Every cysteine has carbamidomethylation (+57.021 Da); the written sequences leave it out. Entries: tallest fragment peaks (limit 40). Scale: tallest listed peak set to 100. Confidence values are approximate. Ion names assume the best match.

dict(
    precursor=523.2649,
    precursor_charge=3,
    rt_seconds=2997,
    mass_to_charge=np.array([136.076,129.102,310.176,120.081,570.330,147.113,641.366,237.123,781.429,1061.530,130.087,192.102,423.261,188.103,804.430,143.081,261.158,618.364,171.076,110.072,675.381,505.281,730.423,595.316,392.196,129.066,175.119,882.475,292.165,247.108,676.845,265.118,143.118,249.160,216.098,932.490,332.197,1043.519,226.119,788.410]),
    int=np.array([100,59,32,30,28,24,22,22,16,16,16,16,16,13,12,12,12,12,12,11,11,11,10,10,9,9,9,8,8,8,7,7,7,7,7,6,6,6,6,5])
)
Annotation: 120.081 Imm-F, 129.102 y1-H2O, 130.087 y1-NH3, 136.076 Imm-Y, 147.113 y1, 188.103 a2, 216.098 b2, 237.123 int TY-CO, 247.108 int TY-H2O, 261.158 int FL, 265.118 int TY, 292.165 y2-H2O, 310.176 y2, 332.197 int AFL, 423.261 y3, 570.330 y4, 595.316 y9²⁺, 641.366 y5, 676.845 y10²⁺, 804.430 y6, 932.490 y7, 1043.519 y8-H2O, 1061.530 y8
Proposed peptide: NTYKEQYAFLYK - high, 99%
Molecular formula: C75H106N16O21; Calculated monoisotopic mass: 1566.7718 Da; Precursor error: +0.7 ppm; Cleavages seen: 10 of 11; Protein match: Deoxyribonuclease gamma (DNASE1L3, Q13609); Species: Homo sapiens; Observed mass: 1566.773 Da; Residues the ladder does not order: N1-T2

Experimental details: Sample origin: Homo sapiens. The sample: material: lung tissue; clinical group: adjacent non-malignant lung tissue; method: nanoLC-MS/MS, Q Exactive Plus, data-dependent, label-free. Proteins were proteolysed with trypsin. The experiment used HCD for fragmentation.